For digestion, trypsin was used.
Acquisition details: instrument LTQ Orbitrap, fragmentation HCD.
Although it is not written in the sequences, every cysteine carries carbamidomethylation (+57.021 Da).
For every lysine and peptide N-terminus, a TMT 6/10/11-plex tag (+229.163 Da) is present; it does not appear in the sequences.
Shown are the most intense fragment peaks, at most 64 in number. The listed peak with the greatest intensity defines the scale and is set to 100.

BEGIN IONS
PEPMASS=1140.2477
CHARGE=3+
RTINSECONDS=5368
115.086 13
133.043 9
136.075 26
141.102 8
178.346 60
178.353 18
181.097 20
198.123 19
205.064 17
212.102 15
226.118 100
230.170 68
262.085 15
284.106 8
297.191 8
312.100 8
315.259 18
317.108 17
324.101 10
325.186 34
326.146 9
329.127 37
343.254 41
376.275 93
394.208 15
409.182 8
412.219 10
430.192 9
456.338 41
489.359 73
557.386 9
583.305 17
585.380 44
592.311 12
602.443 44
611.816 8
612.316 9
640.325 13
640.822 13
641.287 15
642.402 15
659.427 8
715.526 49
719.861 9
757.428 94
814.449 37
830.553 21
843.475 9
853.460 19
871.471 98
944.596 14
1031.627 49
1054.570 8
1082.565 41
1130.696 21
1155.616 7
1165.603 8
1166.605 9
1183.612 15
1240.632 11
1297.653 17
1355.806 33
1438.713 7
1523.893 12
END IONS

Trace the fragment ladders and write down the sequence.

Neutral mass 3417.721 Da (precursor m/z 1140.2477, 3+).

With water plus a proton (19.018) as the starting point, the y ladder from the C-terminus reads:
y1 376.275: +357.257 = K(+229.16)
y2 489.359: +113.084 = L/I
y3 602.443: +113.084 = L/I
y4 715.526: +113.083 = L/I
y5 830.553: +115.027 = D
y6 944.596: +114.043 = N
y7 1031.627: +87.031 = S
y8 1130.696: +99.069 = V
y10 1355.806: +225.110 = a gap that may be P + Q (this step gives no order)
y12 1523.893: +168.087 = a gap that may be A + P (this step gives no order)
Taking the last y ion from MH+ leaves 1894.84 = unidentified residues

Series: b; read from: N-terminus; start: a proton (1.007):
b1 343.254: +342.247 = L/I with the terminal +229.16
b2 456.338: +113.084 = L/I
b3 585.380: +129.042 = E
b4 642.402: +57.022 = G
b5 757.428: +115.026 = D
b6 814.449: +57.021 = G
b7 871.471: +57.022 = G
b9 1082.565: +211.094 = a gap that may be N + P (this step gives no order)
b10 1183.612: +101.047 = T
b11 1240.632: +57.020 = G
b12 1297.653: +57.021 = G

Joining the ladders at b 1297.653 and y 1523.893: 598.19 = unidentified residues

That gives LLEGDGG(211.094 Da)TGG(598.19 Da)(168.087 Da)(225.110 Da)VSNDLLLK; these steps do not settle the rest. L is written for L/I.

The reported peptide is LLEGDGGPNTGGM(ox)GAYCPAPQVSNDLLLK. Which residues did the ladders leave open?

The gap of 211.094 is PN, calculated 211.096.
The gap of 598.19 is M(ox)GAYC(cam), calculated 598.188.
The gap of 168.087 is PA, calculated 168.090.
The gap of 225.110 is PQ, calculated 225.111.
Peptide mass: 3417.731 Da (calculated).

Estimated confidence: secure
Fragment assignments:
133.04	C(cam) immonium
136.08	Y immonium
198.12	int PQ-CO
205.06	int GM(ox)
212.10	int PN
226.12	int PQ
230.17	tag ion
262.09	int GGM(ox)
315.26	a1
317.11	int SND
324.10	int YC
325.19	int PQV
326.15	int GGPN
329.13	int CPA
343.25	b1
376.28	y1
394.21	int PAPQ
412.22	int PQVS
430.19	int SNDL
456.34	b2
489.36	y2
557.39	a3
585.38	b3
602.44	y3
641.29	int PQVSND
642.40	b4
715.53	y4
757.43	b5
814.45	b6
830.55	y5
843.48	a7
853.46	b7-H2O
871.47	b7
944.60	y6
1031.63	y7
1054.57	a9
1082.57	b9
1130.70	y8
1155.62	a10
1165.60	b10-H2O
1166.61	b10-H2O iso1
1183.61	b10
1240.63	b11
1297.65	b12
1355.81	y10
1523.89	y12